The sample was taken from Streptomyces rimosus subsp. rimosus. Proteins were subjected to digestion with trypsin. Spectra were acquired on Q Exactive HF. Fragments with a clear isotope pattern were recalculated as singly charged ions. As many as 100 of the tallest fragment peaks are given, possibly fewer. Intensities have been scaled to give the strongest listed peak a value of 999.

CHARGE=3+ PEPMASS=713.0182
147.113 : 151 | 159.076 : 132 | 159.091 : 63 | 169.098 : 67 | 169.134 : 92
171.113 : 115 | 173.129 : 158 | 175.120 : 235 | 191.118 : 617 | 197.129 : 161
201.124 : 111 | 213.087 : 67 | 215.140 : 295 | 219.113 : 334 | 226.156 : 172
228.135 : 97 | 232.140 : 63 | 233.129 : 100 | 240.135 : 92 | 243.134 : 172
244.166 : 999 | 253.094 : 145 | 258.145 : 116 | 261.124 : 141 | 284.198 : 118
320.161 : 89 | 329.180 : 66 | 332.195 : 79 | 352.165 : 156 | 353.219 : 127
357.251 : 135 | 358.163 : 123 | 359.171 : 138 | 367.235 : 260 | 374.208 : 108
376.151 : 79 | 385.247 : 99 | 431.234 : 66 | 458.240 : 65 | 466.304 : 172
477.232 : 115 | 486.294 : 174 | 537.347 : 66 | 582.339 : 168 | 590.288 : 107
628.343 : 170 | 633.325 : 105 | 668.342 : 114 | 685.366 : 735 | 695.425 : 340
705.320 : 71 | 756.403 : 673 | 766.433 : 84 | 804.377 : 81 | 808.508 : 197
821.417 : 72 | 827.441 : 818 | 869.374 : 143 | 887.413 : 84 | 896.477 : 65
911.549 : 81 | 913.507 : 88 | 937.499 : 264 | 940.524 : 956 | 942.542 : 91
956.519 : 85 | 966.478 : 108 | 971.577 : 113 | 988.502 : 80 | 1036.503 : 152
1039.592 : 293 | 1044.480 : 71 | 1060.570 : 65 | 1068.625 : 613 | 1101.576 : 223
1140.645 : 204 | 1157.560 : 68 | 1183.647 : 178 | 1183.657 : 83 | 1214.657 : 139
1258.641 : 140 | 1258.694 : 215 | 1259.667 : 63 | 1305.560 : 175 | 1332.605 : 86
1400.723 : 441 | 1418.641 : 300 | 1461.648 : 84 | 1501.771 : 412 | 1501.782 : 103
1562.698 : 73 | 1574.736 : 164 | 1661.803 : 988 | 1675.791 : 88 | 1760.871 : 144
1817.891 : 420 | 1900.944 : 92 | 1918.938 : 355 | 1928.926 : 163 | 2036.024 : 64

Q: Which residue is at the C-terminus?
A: K (lysine).

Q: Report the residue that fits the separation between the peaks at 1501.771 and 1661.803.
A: gap=160.032; residue=cysteine (C) with carbamidomethylation; residue mass=160.031

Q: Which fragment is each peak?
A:
ion	m/z
y1 +K	147.113
y2 +P	244.166
y3 +L	357.251
y4 +E	486.294
y9	1101.576
y10 +L	1214.657
y12 +GE	1400.723
y13 +T	1501.771
y14 +C(cam)	1661.803
y15 +V	1760.871
y16 +G	1817.891
y17 +T	1918.938
b2 +AF	219.113
b3 +T	320.161
y2-H2O	226.156
y17-H2O	1900.944
b4-H2O	359.171
b5-H2O	458.240
a2	191.118
internal TGV-H2O	240.135
internal TGV	258.145
internal DEL	358.163

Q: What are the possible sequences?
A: AFTGVC(cam)TGELC(cam)ALRDELPK 0.99

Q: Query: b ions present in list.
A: b2 and b3.

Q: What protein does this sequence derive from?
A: Peroxiredoxin (SRIMR7_28275, A0ABY3Z6V8), residues 41 to 59.